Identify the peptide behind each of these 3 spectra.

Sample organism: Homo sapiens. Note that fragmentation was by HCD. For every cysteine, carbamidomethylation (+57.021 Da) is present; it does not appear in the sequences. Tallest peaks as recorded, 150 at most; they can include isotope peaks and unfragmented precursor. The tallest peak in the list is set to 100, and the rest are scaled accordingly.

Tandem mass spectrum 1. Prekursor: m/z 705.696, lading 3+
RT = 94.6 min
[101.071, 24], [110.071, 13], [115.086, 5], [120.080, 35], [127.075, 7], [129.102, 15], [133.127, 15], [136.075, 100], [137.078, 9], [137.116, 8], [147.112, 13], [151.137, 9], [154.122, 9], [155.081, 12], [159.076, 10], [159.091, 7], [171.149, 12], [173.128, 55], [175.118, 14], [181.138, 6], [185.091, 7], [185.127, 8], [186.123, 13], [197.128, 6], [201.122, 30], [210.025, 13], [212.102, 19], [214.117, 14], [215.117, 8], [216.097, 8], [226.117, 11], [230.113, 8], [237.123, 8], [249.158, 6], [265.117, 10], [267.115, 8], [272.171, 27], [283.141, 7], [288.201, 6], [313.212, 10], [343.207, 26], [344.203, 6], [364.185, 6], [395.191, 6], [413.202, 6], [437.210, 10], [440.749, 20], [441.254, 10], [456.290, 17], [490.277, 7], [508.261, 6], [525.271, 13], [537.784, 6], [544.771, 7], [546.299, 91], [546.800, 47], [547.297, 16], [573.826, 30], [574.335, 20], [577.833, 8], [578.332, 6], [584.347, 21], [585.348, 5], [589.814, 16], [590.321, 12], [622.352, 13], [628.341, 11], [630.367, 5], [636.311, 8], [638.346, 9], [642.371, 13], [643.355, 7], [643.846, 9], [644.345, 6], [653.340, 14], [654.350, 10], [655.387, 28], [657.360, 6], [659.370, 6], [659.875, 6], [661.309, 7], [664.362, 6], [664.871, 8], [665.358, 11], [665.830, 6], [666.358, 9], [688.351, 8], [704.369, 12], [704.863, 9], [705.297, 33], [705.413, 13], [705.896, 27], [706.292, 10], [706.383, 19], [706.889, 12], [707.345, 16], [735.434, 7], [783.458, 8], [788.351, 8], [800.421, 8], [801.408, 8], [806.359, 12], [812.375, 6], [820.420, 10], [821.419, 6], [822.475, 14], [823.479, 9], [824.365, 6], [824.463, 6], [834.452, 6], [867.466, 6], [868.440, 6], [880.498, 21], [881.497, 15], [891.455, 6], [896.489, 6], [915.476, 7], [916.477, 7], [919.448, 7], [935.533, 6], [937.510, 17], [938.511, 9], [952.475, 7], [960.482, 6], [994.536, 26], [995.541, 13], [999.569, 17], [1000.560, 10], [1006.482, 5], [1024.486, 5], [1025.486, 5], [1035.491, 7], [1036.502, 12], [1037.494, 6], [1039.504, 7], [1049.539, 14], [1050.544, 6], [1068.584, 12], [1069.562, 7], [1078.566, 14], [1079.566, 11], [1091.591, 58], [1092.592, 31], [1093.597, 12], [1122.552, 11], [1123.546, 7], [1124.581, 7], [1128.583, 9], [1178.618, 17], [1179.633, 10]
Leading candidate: SLYTGSSGALSPGGPQAQIAPR
Probability: 0.99
Mods: none
Chemical formula: C91H147N27O31
Theoretical neutral mass: 2114.0756 Da
Matched intensity: 49%
Protein's organism: Homo sapiens
Measured neutral mass: 2114.066 Da
Order not fixed by the main ion series: S1-L2, T4-A9, P15-Q16
Fragment assignments:
| m/z | ion |
|---|---|
| 101.071 | Q immonium |
| 136.075 | Y immonium |
| 137.078 | Y immonium 13C |
| 155.081 | int(PG) |
| 159.076 | int(TG) |
| 173.128 | a2+ |
| 175.118 | y1+ |
| 185.091 | int(SP) |
| 185.127 | int(AL) |
| 201.122 | b2+ |
| 212.102 | int(PGG) |
| 216.097 | int(SGA) |
| 226.117 | int(PQ) |
| 237.123 | int(YT-CO) |
| 265.117 | int(YT) |
| 272.171 | y2+ |
| 283.141 | int(GPQ) |
| 343.207 | y3+ |
| 364.185 | b3+ |
| 437.210 | int(PGGPQ) |
| 440.749 | y8++ |
| 441.254 | y8++ 13C |
| 456.290 | y4+ |
| 537.784 | y11-NH3++ |
| 546.299 | y11++ |
| 546.800 | y11++ 13C |
| 547.297 | y11++ 13C2 |
| 584.347 | y5+ |
| 585.348 | y5+ 13C |
| 589.814 | y12++ |
| 590.321 | y12++ 13C |
| 655.387 | y6+ |
| 806.359 | b9-H2O+ |
| 824.365 | b9+ |
| 880.498 | y8+ |
| 881.497 | y8+ 13C |
| 919.448 | b10-H2O+ |
| 937.510 | y9+ |
| 938.511 | y9+ 13C |
| 994.536 | y10+ |
| 995.541 | y10+ 13C |
| 1006.482 | b11-H2O+ |
| 1024.486 | b11+ |
| 1025.486 | b11+ 13C |
| 1091.591 | y11+ |
| 1092.592 | y11+ 13C |
| 1093.597 | y11+ 13C2 |
| 1178.618 | y12+ |

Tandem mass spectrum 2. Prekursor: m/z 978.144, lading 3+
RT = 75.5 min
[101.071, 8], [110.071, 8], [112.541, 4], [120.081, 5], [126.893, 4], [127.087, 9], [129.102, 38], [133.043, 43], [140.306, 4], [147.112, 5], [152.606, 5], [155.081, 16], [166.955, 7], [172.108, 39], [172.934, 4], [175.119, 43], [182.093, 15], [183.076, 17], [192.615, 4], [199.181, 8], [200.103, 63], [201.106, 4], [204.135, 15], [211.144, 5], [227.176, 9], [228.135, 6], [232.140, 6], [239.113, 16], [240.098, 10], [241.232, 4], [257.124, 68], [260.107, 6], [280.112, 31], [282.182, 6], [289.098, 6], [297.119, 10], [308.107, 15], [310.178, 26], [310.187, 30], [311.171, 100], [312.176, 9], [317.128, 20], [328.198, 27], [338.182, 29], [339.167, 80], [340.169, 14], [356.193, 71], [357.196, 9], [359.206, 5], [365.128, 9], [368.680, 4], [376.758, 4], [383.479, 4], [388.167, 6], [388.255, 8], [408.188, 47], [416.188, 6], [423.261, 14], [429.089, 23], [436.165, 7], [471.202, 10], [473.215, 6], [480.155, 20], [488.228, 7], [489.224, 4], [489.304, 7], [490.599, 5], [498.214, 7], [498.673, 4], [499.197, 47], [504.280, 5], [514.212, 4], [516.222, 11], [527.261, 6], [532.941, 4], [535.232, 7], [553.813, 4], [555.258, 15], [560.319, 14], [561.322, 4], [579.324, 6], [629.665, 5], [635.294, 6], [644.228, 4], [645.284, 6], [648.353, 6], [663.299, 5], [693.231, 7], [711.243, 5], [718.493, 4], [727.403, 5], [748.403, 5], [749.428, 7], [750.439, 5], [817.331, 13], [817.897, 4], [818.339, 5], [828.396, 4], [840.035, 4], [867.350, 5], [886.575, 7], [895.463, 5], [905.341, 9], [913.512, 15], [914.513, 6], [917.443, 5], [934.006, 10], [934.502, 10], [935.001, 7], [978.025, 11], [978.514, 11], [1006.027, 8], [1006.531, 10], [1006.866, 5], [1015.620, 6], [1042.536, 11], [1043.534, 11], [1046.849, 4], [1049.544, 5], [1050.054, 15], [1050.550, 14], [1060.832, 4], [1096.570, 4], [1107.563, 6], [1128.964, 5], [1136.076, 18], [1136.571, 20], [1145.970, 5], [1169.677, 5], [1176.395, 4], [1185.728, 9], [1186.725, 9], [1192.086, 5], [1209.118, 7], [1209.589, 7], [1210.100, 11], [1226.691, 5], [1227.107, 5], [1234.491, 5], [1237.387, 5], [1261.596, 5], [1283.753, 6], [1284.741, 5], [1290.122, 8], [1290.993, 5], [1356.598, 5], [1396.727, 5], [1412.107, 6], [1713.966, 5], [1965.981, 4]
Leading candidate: QAGVCFGDSGSPLVCNGLIHGIASFVRGG
Probability: 0.90
Mods: only the fixed ones
Chemical formula: C126H198N38O39S2
Theoretical neutral mass: 2931.4120 Da
Matched intensity: 43%
Protein's organism: Homo sapiens
Measured neutral mass: 2931.410 Da
Order not fixed by the main ion series: Q1-A2, G7-D8, G10-S11, P12-G17, L18-G29
Fragment assignments:
| m/z | ion |
|---|---|
| 101.071 | a1+ |
| 110.071 | H immonium |
| 120.081 | F immonium |
| 133.043 | C(cam) immonium |
| 172.108 | a2+ |
| 182.093 | b2-H2O+ |
| 183.076 | b2-NH3+ |
| 200.103 | b2+ |
| 201.106 | b2+ 13C |
| 228.135 | int(AGV) |
| 239.113 | b3-H2O+ |
| 240.098 | b3-NH3+ |
| 257.124 | b3+ |
| 317.128 | int(GVC) |
| 328.198 | a4+ |
| 338.182 | b4-H2O+ |
| 339.167 | b4-NH3+ |
| 340.169 | b4-NH3+ 13C |
| 356.193 | b4+ |
| 357.196 | b4+ 13C |
| 365.128 | int(CFG) |
| 388.167 | int(AGVC) |
| 480.155 | int(CFGD) |
| 488.228 | a5+ |
| 498.214 | b5-H2O+ |
| 499.197 | b5-NH3+ |
| 516.222 | b5+ |
| 635.294 | a6+ |
| 645.284 | b6-H2O+ |
| 663.299 | b6+ |
| 817.331 | b8-H2O+ |
| 818.339 | b8-H2O+ 13C |
| 905.341 | b9-NH3+ |
| 934.006 | y18++ |
| 934.502 | y18++ 13C |
| 935.001 | y18++ 13C2 |
| 1006.027 | y20++ |
| 1006.531 | y20++ 13C |
| 1049.544 | y21++ |
| 1096.570 | y11-NH3+ |
| 1209.118 | y24++ |
| 1226.691 | y12+ |

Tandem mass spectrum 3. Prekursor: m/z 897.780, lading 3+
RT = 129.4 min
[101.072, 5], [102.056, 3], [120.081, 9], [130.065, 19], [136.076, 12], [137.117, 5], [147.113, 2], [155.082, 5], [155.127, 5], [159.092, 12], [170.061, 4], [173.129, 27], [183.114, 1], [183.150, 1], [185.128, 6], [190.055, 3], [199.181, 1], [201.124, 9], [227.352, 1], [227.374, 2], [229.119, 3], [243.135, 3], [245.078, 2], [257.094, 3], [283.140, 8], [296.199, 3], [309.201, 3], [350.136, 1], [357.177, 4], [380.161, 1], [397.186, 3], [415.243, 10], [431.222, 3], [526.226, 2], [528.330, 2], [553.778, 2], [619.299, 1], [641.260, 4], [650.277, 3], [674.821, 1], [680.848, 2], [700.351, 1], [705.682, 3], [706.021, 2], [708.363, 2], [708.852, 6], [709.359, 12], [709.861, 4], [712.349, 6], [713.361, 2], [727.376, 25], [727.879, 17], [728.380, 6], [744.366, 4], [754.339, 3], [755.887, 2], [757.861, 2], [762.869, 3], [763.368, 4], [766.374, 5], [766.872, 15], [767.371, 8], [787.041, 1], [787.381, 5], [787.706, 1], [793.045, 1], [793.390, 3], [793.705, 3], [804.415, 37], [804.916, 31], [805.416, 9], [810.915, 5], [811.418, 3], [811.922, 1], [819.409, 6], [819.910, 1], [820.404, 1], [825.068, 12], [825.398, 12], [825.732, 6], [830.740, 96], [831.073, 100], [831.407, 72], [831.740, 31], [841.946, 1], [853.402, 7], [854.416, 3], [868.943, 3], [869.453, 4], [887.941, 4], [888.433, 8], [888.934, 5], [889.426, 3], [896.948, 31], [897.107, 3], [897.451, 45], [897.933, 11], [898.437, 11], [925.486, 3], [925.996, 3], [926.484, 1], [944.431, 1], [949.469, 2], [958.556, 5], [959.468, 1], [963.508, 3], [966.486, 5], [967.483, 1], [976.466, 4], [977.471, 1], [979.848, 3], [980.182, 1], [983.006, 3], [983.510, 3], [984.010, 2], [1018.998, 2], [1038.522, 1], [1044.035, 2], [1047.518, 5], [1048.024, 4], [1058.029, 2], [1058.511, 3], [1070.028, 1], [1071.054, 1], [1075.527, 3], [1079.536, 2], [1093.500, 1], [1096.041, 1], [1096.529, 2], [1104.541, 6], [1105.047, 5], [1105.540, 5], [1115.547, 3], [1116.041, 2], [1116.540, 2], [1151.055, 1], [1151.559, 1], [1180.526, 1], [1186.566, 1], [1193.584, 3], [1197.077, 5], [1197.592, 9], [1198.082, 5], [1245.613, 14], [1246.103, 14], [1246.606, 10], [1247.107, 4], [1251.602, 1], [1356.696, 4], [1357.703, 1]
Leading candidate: SLPGQNEDLVLTGYQVDKNKDDEL picked at isotope +1
Probability: 0.90
Mods: none
Chemical formula: C115H184N30O44
Theoretical neutral mass: 2689.3083 Da
Matched intensity: 49%
Protein's organism: Homo sapiens
Measured neutral mass: 2690.318 Da (M+1 peak)
Order not fixed by the main ion series: S1-L2, G4-Q5, G13-Q15, K18-N19, K20-L24
Fragment assignments:
| m/z | ion |
|---|---|
| 101.072 | Q immonium |
| 102.056 | E immonium |
| 136.076 | Y immonium |
| 173.129 | a2+ |
| 183.114 | b2-H2O+ |
| 201.124 | b2+ |
| 243.135 | y2-H2O+ |
| 283.140 | int(PGQ) |
| 397.186 | int(PGQN) |
| 431.222 | y7++ |
| 526.226 | int(PGQNE) |
| 619.299 | y5+ |
| 641.260 | int(PGQNED) |
| 674.821 | y11-H2O++ |
| 712.349 | y12++ |
| 754.339 | y13-NH3++ |
| 762.869 | y13++ |
| 763.368 | y13++ 13C |
| 819.409 | y14++ |
| 819.910 | y14++ 13C |
| 830.740 | y22+++ |
| 831.073 | y22+++ 13C |
| 831.407 | y22+++ 13C2 |
| 831.740 | y22+++ 13C3 |
| 868.943 | y15++ |
| 897.451 | p+++ |
| 925.486 | y16++ |
| 976.466 | y8+ |
| 977.471 | y8+ 13C |
| 983.006 | y17++ |
| 983.510 | y17++ 13C |
| 984.010 | y17++ 13C2 |
| 1038.522 | y18-H2O++ |
| 1047.518 | y18++ |
| 1048.024 | y18++ 13C |
| 1058.511 | y9-NH3+ |
| 1075.527 | y9+ |
| 1096.041 | y19-NH3++ |
| 1104.541 | y19++ |
| 1105.047 | y19++ 13C |
| 1105.540 | y19++ 13C2 |
| 1186.566 | y10-NH3+ |
| 1197.077 | y21++ |
| 1245.613 | y22++ |